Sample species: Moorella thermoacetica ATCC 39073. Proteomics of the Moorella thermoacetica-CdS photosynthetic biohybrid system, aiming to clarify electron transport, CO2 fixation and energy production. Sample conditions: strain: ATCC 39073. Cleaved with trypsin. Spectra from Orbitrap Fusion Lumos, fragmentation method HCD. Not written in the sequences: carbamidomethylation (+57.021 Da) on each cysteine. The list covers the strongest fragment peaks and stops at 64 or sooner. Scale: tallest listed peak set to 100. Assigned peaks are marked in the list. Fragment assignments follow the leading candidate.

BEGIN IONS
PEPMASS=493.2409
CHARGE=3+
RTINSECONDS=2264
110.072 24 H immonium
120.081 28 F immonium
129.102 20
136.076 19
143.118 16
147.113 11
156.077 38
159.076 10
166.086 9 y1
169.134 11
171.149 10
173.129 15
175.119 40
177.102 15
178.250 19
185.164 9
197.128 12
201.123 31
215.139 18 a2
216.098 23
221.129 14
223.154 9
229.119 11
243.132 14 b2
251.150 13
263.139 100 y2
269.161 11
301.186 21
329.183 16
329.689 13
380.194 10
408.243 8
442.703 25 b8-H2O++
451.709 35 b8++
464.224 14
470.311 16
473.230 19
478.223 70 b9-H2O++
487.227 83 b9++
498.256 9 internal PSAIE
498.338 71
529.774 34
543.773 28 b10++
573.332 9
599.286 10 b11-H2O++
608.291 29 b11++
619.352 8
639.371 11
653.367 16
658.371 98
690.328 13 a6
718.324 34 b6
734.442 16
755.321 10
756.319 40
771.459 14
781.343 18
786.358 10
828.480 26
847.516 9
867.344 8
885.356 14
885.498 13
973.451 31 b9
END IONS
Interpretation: IESHNHPSAIEPF
ID confidence: 99%
Not ruled out: none
Modified residues: none; Precursor error: +0.8 ppm; Bond coverage: 7 of 12; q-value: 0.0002; Termini: one end was not made by the enzyme; Stretches of unproven order: I1-E2, S3-H6, P7-S8